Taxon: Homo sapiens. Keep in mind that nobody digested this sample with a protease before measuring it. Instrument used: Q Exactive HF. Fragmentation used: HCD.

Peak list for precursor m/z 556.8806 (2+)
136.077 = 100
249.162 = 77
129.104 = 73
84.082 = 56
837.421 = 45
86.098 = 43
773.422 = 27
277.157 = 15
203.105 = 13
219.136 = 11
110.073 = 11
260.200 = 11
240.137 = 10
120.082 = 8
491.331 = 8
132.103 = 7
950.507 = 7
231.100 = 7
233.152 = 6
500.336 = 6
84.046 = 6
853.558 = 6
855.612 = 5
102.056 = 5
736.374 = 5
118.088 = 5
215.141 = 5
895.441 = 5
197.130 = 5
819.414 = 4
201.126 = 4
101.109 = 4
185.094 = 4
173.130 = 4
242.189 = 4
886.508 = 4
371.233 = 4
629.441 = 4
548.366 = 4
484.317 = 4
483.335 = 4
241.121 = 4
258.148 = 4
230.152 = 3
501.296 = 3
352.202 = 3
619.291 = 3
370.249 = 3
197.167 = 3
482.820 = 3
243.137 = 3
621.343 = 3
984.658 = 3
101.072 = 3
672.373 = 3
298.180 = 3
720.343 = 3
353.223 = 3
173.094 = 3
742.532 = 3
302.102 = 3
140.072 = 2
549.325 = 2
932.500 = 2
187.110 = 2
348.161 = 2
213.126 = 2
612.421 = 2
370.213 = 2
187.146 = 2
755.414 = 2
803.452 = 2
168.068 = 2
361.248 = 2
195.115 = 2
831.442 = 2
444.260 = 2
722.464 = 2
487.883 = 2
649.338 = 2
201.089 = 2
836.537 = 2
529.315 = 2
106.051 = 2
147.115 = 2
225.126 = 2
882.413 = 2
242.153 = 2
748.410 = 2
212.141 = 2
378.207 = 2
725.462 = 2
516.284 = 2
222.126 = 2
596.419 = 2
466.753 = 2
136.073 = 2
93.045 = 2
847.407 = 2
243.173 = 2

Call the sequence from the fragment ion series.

Precursor (2+) at m/z 556.8806: neutral mass 1111.747 Da.

For the y series, read from the C-terminus and start from water plus a proton (19.018):
y1 132.103: +113.085 = L/I
y2 260.200: +128.097 = K
y? 629.441: +369.241 = unidentified residues
y? 742.532: +113.091 = L/I
y? 855.612: +113.080 = L/I
y? 984.658: +129.046 = E
From the last y ion to the intact peptide (MH+): 128.10 = K

The b series goes from the N-terminus, and its starting value is a proton (1.007):
b2 258.148: +257.141 = a gap that fits E + K, or R + T (order open)
b3 371.233: +113.085 = L/I
b4 484.317: +113.084 = L/I
b5 612.421: +128.104 = K
b7 853.558: +241.137 = a gap that fits L/I + Q (order open)
Taking water and the last b ion from MH+ leaves 241.19 = a gap that fits K + L/I (order open)

Result: KELLK<gap 241.137>KL, incomplete where a mass is shown. Mass does not tell L from I, so L stands for either.

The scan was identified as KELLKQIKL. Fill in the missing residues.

QI weighs 241.143, for the gap of 241.137.
Peptide mass: 1111.733 Da (calculated).

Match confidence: secure, 99%
Fragment ions: 84.046: immonium E-H2O; 84.082: immonium K-NH3; 86.098: immonium L/I; 101.072: immonium Q; 101.109: a1; 102.056: immonium E; 132.103: y1; 230.152: a2; 240.137: b2-H2O; 241.121: b2-NH3; 242.189: y2-H2O; 243.173: y2-NH3; 258.148: b2; 260.200: y2; 353.223: b3-H2O; 371.233: b3; 482.820: b8-NH3++; 483.335: y4-H2O; 484.317: b4; 491.331: b8++; 548.366: prec-NH3++; 612.421: b5; 629.441: y5; 722.464: b6-H2O; 742.532: y6; 836.537: b7-NH3; 853.558: b7; 855.612: y7; 984.658: y8
Likely interfering peptide: YLTDRVM(+15.99)TV [z=2] - 118.088: y1; 219.136: y2; 277.157: b2; 378.207: b3; 621.343: y5; 649.338: b5; 736.374: y6; 748.410: b6; 837.421: y7; 895.441: b7; 950.507: y8